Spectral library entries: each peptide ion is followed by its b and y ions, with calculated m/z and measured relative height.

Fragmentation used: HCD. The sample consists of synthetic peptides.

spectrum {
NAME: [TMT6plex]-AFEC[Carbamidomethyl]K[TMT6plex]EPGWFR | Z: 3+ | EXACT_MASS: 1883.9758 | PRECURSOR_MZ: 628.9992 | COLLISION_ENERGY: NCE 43
peak_mz | Abund | label
:--- | :--- | :---
175.119 | 88 | y1+
301.207 | 55 | b1+
322.187 | 16 | y2+
448.276 | 29 | b2+
508.267 | 7 | y3+
547.807 | 20 | b5++
565.288 | 6 | y4+
574.824 | 2 | y7++
577.318 | 29 | b3+
612.328 | 42 | b6++
654.840 | 8 | y8++
660.855 | 9 | b7++
662.341 | 100 | y5+
689.365 | 26 | b8++
719.361 | 4 | y9++
737.349 | 9 | b4+
782.405 | 2 | b9++
791.383 | 8 | y6+
792.895 | 4 | y10++
855.939 | 6 | b10++
1223.649 | 3 | b6+
1308.672 | 1 | y8+
}

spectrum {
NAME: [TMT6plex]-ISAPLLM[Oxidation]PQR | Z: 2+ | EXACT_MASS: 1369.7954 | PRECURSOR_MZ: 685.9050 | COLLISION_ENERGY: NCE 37
peak_mz | Abund | label
:--- | :--- | :---
175.119 | 61 | y1+
303.178 | 2 | y2+
343.254 | 90 | b1+
400.230 | 42 | y3+
430.286 | 71 | b2+
471.266 | 2 | y8++
501.323 | 100 | b3+
598.376 | 13 | b4+
660.350 | 1 | y5+
711.460 | 88 | b5+
824.544 | 73 | b6+
870.487 | 10 | y7+
941.524 | 6 | y8+
971.580 | 11 | b7+
1028.556 | 14 | y9+
}

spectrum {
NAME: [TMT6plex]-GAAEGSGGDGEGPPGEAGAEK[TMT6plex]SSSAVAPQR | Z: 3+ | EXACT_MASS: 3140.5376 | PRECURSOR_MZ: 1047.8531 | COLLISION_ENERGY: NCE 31
peak_mz | Abund | label
:--- | :--- | :---
175.119 | 34 | y1+
287.192 | 18 | b1+
303.178 | 2 | y2+
358.229 | 34 | b2+
400.230 | 50 | y3+
429.266 | 36 | b3+
471.267 | 40 | y4+
558.308 | 61 | b4+
570.336 | 12 | y5+
615.330 | 24 | b5+
630.367 | 36 | y10++
641.373 | 14 | y6+
694.888 | 11 | y11++
702.362 | 24 | b6+
728.405 | 13 | y7+
730.407 | 13 | y12++
758.918 | 32 | y13++
759.383 | 18 | b7+
794.436 | 60 | y14++
815.437 | 20 | y8+
816.405 | 15 | b8+
858.958 | 8 | y15++
887.468 | 10 | y16++
902.469 | 27 | y9+
931.432 | 100 | b9+
935.995 | 30 | y17++
984.521 | 80 | y18++
988.453 | 20 | b10+
1013.032 | 91 | y19++
}

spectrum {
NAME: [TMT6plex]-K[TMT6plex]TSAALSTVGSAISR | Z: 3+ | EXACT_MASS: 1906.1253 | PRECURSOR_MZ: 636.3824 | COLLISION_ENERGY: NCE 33
peak_mz | Abund | label
:--- | :--- | :---
175.119 | 28 | y1+
262.151 | 3 | y2+
294.218 | 10 | b1++
344.742 | 7 | b2++
375.235 | 3 | y3+
388.258 | 27 | b3++
423.776 | 36 | b4++
446.272 | 3 | y4+
459.295 | 100 | b5++
515.837 | 73 | b6++
533.304 | 7 | y5+
559.353 | 49 | b7++
590.326 | 59 | y6+
609.877 | 43 | b8++
659.411 | 16 | b9++
687.922 | 17 | b10++
689.394 | 28 | y7+
731.438 | 16 | b11++
766.956 | 12 | b12++
790.442 | 26 | y8+
846.545 | 4 | b4+
867.014 | 8 | b14++
877.474 | 82 | y9+
917.582 | 8 | b5+
990.558 | 18 | y10+
1030.666 | 5 | b6+
1061.595 | 14 | y11+
1132.632 | 5 | y12+
1219.664 | 5 | y13+
1320.712 | 4 | y14+
}

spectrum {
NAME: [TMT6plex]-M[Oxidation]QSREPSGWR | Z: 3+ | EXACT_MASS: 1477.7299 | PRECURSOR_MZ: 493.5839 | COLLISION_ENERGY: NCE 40
peak_mz | Abund | label
:--- | :--- | :---
175.119 | 90 | y1+
301.656 | 12 | y5++
361.198 | 5 | y2+
374.702 | 1 | b4++
377.206 | 6 | b1+
418.220 | 15 | y3+
439.224 | 2 | b5++
444.228 | 58 | y7++
487.750 | 11 | b6++
505.252 | 29 | y4+
551.773 | 25 | y9++
559.777 | 3 | b8++
602.305 | 100 | y5+
652.816 | 2 | b9++
731.347 | 20 | y6+
}

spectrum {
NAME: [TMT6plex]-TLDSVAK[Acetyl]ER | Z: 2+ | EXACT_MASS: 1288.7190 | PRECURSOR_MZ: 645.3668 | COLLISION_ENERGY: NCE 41
peak_mz | Abund | label
:--- | :--- | :---
175.119 | 100 | y1+
304.162 | 12 | y2+
331.218 | 44 | b1+
444.302 | 15 | b2+
474.267 | 8 | y3+
545.304 | 12 | y4+
559.329 | 67 | b3+
644.373 | 7 | y5+
646.361 | 64 | b4+
731.405 | 75 | y6+
745.429 | 29 | b5+
816.466 | 23 | b6+
846.432 | 10 | y7+
959.516 | 11 | y8+
986.572 | 3 | b7+
}

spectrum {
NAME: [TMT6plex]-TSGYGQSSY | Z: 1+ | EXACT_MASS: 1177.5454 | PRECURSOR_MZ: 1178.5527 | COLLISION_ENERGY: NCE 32
peak_mz | Abund | label
:--- | :--- | :---
182.081 | 1 | y1+
269.113 | 1 | y2+
331.218 | 38 | b1+
356.145 | 1 | y3+
418.250 | 34 | b2+
475.271 | 49 | b3+
638.335 | 70 | b4+
695.356 | 59 | b5+
704.289 | 1 | y6+
823.415 | 100 | b6+
848.342 | 4 | y8+
910.447 | 57 | b7+
997.479 | 38 | b8+
}

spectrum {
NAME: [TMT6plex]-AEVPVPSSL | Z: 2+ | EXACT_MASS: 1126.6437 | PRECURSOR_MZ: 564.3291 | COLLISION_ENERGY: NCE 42
peak_mz | Abund | label
:--- | :--- | :---
132.102 | 8 | y1+
219.134 | 16 | y2+
301.207 | 14 | b1+
306.166 | 5 | y3+
403.219 | 14 | y4+
430.250 | 68 | b2+
529.318 | 100 | b3+
626.371 | 42 | b4+
725.440 | 28 | b5+
}